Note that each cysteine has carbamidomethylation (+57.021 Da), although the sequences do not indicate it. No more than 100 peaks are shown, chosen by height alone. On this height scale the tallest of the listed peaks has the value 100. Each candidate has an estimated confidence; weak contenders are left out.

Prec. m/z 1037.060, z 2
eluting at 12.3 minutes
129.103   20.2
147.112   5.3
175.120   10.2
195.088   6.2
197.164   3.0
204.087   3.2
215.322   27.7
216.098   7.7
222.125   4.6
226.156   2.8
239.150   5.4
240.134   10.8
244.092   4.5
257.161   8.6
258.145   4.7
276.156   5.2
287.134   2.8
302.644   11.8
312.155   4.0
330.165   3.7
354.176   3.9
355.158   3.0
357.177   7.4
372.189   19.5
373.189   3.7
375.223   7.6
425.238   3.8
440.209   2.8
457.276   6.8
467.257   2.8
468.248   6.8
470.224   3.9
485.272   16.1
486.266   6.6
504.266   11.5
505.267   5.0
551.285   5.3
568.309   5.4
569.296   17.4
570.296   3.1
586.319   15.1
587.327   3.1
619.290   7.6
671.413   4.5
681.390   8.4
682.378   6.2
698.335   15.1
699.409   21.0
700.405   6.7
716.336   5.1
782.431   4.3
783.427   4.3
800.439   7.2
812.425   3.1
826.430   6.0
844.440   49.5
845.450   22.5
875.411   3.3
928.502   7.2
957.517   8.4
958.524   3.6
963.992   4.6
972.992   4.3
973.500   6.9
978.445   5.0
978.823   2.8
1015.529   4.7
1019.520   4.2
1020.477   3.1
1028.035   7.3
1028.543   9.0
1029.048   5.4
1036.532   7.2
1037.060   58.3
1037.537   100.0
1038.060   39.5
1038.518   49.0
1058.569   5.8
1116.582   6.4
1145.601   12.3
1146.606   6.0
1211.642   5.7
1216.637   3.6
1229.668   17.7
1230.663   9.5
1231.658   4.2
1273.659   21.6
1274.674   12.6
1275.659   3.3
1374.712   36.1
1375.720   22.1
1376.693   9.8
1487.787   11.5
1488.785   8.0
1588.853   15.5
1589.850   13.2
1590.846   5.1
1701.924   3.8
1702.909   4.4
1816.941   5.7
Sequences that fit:
#1 KQDITITGASTLPKDEVEK (firm, 99%)
PTMs: none
Elemental formula: C89H153N23O33
Calculated monoisotopic mass: 2072.1001 Da
Matched intensity: 66%
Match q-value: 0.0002
Protein match: Uncharacterized protein (LOC100825296, I1HKJ4)
Protein positions: 536-554
Ion assignments: y(1)-H2O at 129.10, y(1) at 147.11, internal-GAS at 216.10, internal-PK at 226.16, b(2)-H2O at 239.15, b(2)-NH3 at 240.13, internal-QD at 244.09, b(2) at 257.16, y(2)-H2O at 258.15, y(2) at 276.16, internal-DIT-H2O at 312.16, internal-DIT at 330.17, b(3)-H2O at 354.18, b(3)-NH3 at 355.16, internal-QDI at 357.18, b(3) at 372.19, b(3) 13C at 373.19, y(3) at 375.22, a(4) at 457.28, b(4)-H2O at 467.26, b(4)-NH3 at 468.25, internal-PKDE at 470.22, b(4) at 485.27, y(4) at 504.27, y(4) 13C at 505.27, b(5)-H2O at 568.31, b(5)-NH3 at 569.30, b(5)-NH3 13C at 570.30, b(5) at 586.32, b(5) 13C at 587.33, y(5) at 619.29, b(6)-H2O at 681.39, b(6)-NH3 at 682.38, internal-PKDEVE at 698.34, b(6) at 699.41, b(7)-H2O at 782.43, b(7) at 800.44, y(7)-H2O at 826.43, y(7) at 844.44, y(7) 13C at 845.45, b(9) at 928.50, y(8) at 957.52, y(8) 13C at 958.52, b(18)++ at 963.99, y(18)++ at 972.99, y(18)++ 13C at 973.50, b(10) at 1015.53, precursor-H2O++ at 1028.04, precursor-H2O++ 13C at 1028.54, precursor-H2O++ 13C2 at 1029.05, precursor++ at 1037.06, y(9) at 1058.57, b(11) at 1116.58, y(10) at 1145.60, y(10) 13C at 1146.61, b(12)-H2O at 1211.64, y(11) at 1216.64, b(12) at 1229.67, b(12) 13C at 1230.66, b(12) 13C2 at 1231.66, y(12) at 1273.66, y(13) at 1374.71, y(13) 13C at 1375.72, y(14) at 1487.79, y(14) 13C at 1488.79, y(15) at 1588.85, y(15) 13C at 1589.85, y(15) 13C2 at 1590.85, y(16) at 1701.92, y(17) at 1816.94

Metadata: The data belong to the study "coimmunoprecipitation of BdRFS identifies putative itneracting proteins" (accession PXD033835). This sample is of Brachypodium distachyon origin. Experimental condition: material: leaf; health: healthy; extract: co-immunoprecipitation eluate, in-gel trypsin digest. The protease here was trypsin. Mass spectrometer: Q Exactive HF. Fragmentation method: HCD.